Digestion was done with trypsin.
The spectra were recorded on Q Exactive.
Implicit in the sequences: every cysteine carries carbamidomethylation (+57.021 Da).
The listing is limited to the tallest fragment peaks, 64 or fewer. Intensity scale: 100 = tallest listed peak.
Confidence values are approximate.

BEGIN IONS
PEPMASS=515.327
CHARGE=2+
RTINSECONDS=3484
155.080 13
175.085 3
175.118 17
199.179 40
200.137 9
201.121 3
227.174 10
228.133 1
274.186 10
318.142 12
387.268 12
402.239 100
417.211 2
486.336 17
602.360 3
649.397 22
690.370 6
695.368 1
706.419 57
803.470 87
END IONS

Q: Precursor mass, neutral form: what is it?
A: In daltons, 1028.639, from (m/z − 1.00728) × 2.

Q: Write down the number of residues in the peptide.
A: It has 9 residues.

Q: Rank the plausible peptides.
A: LLPGYVLVR
How sure: 99%

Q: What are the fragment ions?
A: {"175.118": "y1+", "274.186": "y2+", "387.268": "y3+", "486.336": "y4+", "649.397": "y5+", "706.419": "y6+", "803.470": "y7+", "402.239": "y7++", "227.174": "b2+", "199.179": "a2+", "155.080": "int PG", "318.142": "int PGY", "417.211": "int PGYV"}